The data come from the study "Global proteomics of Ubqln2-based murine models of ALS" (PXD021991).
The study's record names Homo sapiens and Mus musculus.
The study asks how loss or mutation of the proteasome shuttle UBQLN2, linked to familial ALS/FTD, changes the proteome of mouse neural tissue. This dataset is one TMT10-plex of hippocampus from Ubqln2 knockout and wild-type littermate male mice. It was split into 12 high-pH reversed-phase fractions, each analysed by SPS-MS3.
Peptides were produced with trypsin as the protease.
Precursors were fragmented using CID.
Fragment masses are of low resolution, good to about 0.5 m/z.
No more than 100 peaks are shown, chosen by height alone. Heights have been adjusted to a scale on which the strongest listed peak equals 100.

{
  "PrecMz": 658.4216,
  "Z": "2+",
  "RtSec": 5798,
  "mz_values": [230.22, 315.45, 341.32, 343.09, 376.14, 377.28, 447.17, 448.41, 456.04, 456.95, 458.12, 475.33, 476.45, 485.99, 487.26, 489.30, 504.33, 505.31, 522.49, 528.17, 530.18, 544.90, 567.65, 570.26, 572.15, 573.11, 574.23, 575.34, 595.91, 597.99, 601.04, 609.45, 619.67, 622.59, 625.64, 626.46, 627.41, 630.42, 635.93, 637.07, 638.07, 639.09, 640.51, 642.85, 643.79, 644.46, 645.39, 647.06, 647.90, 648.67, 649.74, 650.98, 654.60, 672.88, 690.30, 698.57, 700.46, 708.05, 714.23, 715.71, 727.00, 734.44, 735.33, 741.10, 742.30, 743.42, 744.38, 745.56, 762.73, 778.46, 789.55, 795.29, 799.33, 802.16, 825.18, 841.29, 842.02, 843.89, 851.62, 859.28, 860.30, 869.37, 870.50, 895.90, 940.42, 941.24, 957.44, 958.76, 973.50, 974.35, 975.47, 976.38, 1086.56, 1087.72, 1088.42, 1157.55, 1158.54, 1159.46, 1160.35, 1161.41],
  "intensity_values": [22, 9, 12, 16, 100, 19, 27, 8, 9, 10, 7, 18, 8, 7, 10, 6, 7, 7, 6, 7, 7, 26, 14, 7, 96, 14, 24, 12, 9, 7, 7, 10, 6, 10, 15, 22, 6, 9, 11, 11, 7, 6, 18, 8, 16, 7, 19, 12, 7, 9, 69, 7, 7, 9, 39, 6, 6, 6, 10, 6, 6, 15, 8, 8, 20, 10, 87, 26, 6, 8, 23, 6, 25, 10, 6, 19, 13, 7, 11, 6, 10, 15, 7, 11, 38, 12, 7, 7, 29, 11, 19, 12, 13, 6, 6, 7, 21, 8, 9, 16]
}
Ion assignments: 376.14 (y1 +K(+229.16)) | 475.33 (y2 +V) | 574.23 (y3 +V) | 744.38 (y5 +GI) | 973.50 (y7 +ND) | 487.26 (y7^2) | 343.09 (b1 +(+229.16)-L) | 572.15 (b3 +ND) | 742.30 (b5 +GI) | 841.29 (b6 +V) | 940.42 (b7 +V) | 377.28 (y1 13C) | 573.11 (b3 13C) | 575.34 (y3 13C) | 743.42 (b5 13C) | 745.56 (y5 13C) | 941.24 (b7 13C) | 974.35 (y7 13C)
Hits:
1. (+229.16)-LNDGIVVK(+229.16) (confidence 90%)
Modifications: a TMT 6/10/11-plex tag on the N-terminus and a TMT 6/10/11-plex tag on K8
Precursor error: +0.7 ppm
Share of listed intensity explained: 38%
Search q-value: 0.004
Source protein: SLIT and NTRK-like protein 4 (Slitrk4, Q810B8)
Location: 549-556
Organism: Mus musculus
Neutral mass: 1314.829 Da
Order taken from the database: N2-D3, G4-I5